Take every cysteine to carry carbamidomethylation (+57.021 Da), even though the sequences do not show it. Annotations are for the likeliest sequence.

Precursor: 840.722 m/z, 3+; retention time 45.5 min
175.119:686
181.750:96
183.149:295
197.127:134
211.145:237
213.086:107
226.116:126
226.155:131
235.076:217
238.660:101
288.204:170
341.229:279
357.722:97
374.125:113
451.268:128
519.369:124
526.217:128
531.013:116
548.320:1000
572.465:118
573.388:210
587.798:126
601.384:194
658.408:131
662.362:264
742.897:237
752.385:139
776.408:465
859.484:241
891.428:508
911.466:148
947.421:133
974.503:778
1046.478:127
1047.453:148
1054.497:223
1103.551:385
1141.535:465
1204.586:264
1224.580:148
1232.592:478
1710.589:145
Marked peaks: 175.12 [y1 +R], 288.20 [y2 +I], 451.27 [y3 +Y], 548.32 [y4 +P], 662.36 [y5 +N], 776.41 [y6 +N], 891.43 [y7 +D], 1054.50 [y8 +Y], 1141.54 [y9 +S], 341.23 [b3 +AIR], 601.38 [b5 +FL], 658.41 [b6 +G], 859.48 [b8 +SN], 974.50 [b9 +D], 1103.55 [b10 +E], 1232.59 [b11 +E], 573.39 [a5], 235.08 [internal M(ox)S]
Likeliest peptide: AIRFLGSNDEEM(ox)SYDNNPYIR
Estimated confidence: very high, 99%
Close rivals: nothing close
Mods: oxidation on M12
Formula: C108H162N30O38S
Calculated monoisotopic mass: 2519.1387 Da
Bond coverage: 16 of 20

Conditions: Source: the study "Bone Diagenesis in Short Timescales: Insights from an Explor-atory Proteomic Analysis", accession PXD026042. The sample was obtained from Rattus rattus. Conditions of this sample: material: limb bone; extract: acid-insoluble guanidine hydrochloride extract. Protein digestion was performed with trypsin. MS instrument: Q Exactive HF.